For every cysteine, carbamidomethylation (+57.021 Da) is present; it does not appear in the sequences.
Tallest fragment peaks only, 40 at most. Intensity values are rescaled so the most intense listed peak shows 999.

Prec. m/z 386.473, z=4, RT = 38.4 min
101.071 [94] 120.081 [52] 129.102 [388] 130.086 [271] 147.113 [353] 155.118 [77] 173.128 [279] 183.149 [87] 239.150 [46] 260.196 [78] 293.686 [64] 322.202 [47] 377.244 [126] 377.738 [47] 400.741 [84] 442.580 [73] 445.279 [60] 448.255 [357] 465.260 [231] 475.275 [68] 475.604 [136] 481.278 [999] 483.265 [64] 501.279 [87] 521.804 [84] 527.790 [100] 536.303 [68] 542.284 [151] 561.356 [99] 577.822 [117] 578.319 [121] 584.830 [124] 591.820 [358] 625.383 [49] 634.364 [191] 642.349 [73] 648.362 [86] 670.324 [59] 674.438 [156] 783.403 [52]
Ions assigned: 147.11 [y1] | 260.20 [y2] | 445.28 [y4] | 400.74 [y7(2+)] | 465.26 [y8(2+)] | 521.80 [y9(2+)] | 448.26 [y12(3+)] | 481.28 [y13(3+)] | 501.28 [b5] | 578.32 [b11(2+)] | 642.35 [b12(2+)] | 129.10 [y1-H2O] | 130.09 [y1-NH3] | 584.83 [y11-H2O(2+)] | 483.27 [b5-H2O] | 173.13 [a2] | 101.07 [immonium Q]
Proposed peptide: TVRGSLERQAGQIK
Confidence: very high
PTMs: none; Formula: C64H115N23O21; Theoretical neutral mass: 1541.8638 Da; Intensity explained: 62%; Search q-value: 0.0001; Residues the ladder does not order: R3-S5, R8-A10

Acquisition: The sample comes from Homo sapiens. Conditions of this sample: material: brain; extract: sarkosyl-insoluble fraction; method: label-free LC-MS/MS, Q Exactive Plus. The peptides result from digestion with trypsin. Peptide fragmentation: HCD.